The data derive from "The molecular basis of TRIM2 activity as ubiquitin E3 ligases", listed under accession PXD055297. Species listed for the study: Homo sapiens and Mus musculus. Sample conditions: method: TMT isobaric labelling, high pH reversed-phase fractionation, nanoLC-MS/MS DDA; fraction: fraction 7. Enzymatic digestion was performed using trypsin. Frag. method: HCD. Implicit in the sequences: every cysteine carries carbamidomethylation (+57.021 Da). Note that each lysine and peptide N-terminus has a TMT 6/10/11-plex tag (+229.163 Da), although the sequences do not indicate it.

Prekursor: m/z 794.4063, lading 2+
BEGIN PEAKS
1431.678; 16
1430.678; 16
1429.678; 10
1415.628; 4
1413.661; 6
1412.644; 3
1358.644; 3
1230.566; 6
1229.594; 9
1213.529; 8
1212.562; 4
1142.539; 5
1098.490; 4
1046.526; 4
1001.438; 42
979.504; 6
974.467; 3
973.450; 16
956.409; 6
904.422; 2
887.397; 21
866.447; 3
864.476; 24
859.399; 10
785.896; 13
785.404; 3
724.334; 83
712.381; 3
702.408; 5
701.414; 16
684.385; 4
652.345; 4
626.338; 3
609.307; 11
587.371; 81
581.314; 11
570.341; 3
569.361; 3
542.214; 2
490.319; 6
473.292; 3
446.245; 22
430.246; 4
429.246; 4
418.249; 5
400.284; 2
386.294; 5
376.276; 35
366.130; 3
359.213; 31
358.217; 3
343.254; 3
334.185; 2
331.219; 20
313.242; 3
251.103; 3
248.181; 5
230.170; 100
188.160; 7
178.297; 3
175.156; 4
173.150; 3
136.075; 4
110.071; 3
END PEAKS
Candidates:
1) ESYDYNPNK 0.99
Modifications: only the fixed ones
Monoisotopic mass: 1586.7982 Da
Share of listed intensity explained: 79%
Bonds covered: 8 of 8
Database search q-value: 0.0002
Observed mass: 1586.798 Da
Residues whose order the peaks leave open: none
Interpreted peaks: 136.075 imm Y | 230.170 cleaved tag | 251.103 internal-SY | 331.219 a(1) | 359.213 b(1) | 366.130 internal-SYD | 376.276 y(1) | 418.249 a(2) | 446.245 b(2) | 473.292 y(2)-NH3 | 490.319 y(2) | 569.361 y(3)-H2O | 570.341 y(3)-NH3 | 581.314 a(3) | 587.371 y(3) | 609.307 b(3) | 684.385 y(4)-NH3 | 701.414 y(4) | 724.334 b(4) | 785.404 parent-H2O 2+ | 785.896 parent-NH3 2+ | 859.399 a(5) | 864.476 y(5) | 887.397 b(5) | 973.450 a(6) | 979.504 y(6) | 1001.438 b(6) | 1098.490 b(7) | 1212.562 y(8)-NH3 | 1229.594 y(8)